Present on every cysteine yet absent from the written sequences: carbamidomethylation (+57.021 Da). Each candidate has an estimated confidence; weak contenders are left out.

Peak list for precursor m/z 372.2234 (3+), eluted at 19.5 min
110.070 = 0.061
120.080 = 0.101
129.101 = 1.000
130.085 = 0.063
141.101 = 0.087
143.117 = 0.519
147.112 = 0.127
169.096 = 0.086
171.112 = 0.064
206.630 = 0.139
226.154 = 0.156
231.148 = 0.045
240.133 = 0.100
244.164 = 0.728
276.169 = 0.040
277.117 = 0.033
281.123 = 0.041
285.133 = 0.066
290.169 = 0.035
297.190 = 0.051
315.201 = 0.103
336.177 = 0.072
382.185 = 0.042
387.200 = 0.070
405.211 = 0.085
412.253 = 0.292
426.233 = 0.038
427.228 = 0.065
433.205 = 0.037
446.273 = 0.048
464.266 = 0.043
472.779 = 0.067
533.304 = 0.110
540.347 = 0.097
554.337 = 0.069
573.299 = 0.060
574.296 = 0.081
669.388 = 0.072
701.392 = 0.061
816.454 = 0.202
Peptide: AVKFEKPAPK
Confidence in the match: 0.99
Modifications: none; Precursor error: -5.6 ppm; Share of listed intensity explained: 84%; Cleavages seen: 8 of 9; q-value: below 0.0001; Protein: Electron transfer flavoprotein subunit beta (Fjoh_1474, A5FJW1); Location: 214-223; Precursor neutral mass: 1113.648 Da
Matched peaks: 120.080 [immonium F]; 129.101 [y1-18]; 130.085 [y1-17]; 141.101 [b3-18^2+]; 143.117 [a2]; 147.112 [y1]; 169.096 [internal PA]; 171.112 [b2]; 206.630 [y4^2+]; 226.154 [y2-18]; 244.164 [y2]; 276.169 [internal KF]; 277.117 [internal FE]; 297.190 [y3-18]; 315.201 [y3]; 387.200 [internal KFE-18]; 405.211 [internal KFE]; 412.253 [y4]; 426.233 [internal EKPA]; 446.273 [b4]; 464.266 [y8-17^2+]; 472.779 [y8^2+]; 533.304 [internal KFEK]; 540.347 [y5]; 669.388 [y6]; 816.454 [y7]

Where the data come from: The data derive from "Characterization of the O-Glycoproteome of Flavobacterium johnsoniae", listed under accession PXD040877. The analysed material came from Flavobacterium johnsoniae UW101. Recorded for this sample: strain: UW101; material: soluble fraction; extract: SDS-PAGE gel bands, trypsin digest. Digestion: trypsin. Acquisition was done on Orbitrap Fusion Lumos.